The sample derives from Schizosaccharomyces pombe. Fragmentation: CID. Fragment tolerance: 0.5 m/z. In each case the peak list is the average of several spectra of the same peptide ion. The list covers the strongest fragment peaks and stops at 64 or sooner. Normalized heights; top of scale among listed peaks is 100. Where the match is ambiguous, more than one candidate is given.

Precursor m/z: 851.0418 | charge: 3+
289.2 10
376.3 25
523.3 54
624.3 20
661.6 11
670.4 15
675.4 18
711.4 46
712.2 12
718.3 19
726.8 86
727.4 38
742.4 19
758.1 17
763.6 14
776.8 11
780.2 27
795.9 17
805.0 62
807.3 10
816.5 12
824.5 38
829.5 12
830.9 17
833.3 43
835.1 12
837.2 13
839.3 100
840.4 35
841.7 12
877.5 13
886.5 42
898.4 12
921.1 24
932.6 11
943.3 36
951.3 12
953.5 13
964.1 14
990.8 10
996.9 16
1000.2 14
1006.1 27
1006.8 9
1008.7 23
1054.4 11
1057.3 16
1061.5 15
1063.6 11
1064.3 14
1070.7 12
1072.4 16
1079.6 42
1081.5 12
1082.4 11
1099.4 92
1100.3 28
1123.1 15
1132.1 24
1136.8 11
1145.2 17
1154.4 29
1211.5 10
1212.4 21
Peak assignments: 289.2 y2, 376.3 y3, 523.3 y4, 624.3 y5, 711.4 y6, 840.4 y7, 953.5 y8, 1211.5 y10, 670.4 y11²⁺, 726.8 y12²⁺, 805.0 y14²⁺, 886.5 y15²⁺, 1008.7 y17²⁺, 1072.4 y18²⁺, 780.2 b6, 943.3 b7, 1099.4 b9, 1212.4 b10, 921.1 b15²⁺, 1132.1 b19²⁺, 1006.1 b17-H2O²⁺, 1079.6 b18-H2O²⁺, 1123.1 b19-H2O²⁺, 1100.3 b9 13C
Proposed sequence: DEYQDEYGVLQEEIESTFSNR
P(correct): 0.99
Formula: C109H159N27O44
Theoretical neutral mass: 2550.1034 Da
From protein: DNA-directed RNA polymerase I subunit rpa1 (rpa1, P15398)
Protein positions: 1307-1327
Order not shown by the fragments: D1-Y3, D5-E6, G8-V9, N20-R21